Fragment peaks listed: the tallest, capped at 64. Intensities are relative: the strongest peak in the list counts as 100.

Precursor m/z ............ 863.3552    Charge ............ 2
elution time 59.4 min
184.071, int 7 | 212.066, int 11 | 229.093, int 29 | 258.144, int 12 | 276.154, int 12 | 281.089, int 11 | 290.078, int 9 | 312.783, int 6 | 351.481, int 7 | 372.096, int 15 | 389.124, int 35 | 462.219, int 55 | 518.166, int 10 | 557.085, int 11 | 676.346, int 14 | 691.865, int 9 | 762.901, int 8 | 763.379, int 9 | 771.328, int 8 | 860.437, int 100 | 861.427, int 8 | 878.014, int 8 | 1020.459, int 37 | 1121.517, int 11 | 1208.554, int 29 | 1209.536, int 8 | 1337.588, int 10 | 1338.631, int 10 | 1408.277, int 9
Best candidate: NNC[+57.0215]ESTC[+57.0215]PSTIGEEK
Posterior probability: 0.99
PTMs: carbamidomethylation on C3 and carbamidomethylation on C7; Chemical formula: C66H108N20O30S2; Intensity explained: 78%; Bond coverage: 10 of 14; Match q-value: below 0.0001; Protein: Metallo-beta-lactamase domain-containing protein (TRIADDRAFT_54858, B3RT69)
Interpreted peaks: 212.066: b2-NH3+; 229.093: b2+; 258.144: y2-H2O+; 276.154: y2+; 290.078: int(C[+57.0215]E); 372.096: b3-NH3+; 389.124: b3+; 462.219: y4+; 518.166: b4+; 676.346: y6+; 763.379: y7+; 860.437: y8+; 1020.459: y9+; 1121.517: y10+; 1208.554: y11+; 1337.588: y12+

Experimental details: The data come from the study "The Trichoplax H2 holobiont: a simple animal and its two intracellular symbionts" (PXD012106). The sample is from Trichoplax sp. H2. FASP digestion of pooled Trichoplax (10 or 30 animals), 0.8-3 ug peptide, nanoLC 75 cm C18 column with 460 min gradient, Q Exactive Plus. Experimental condition: material: whole animals. The peptides result from digestion with trypsin. Method used for fragmentation: HCD.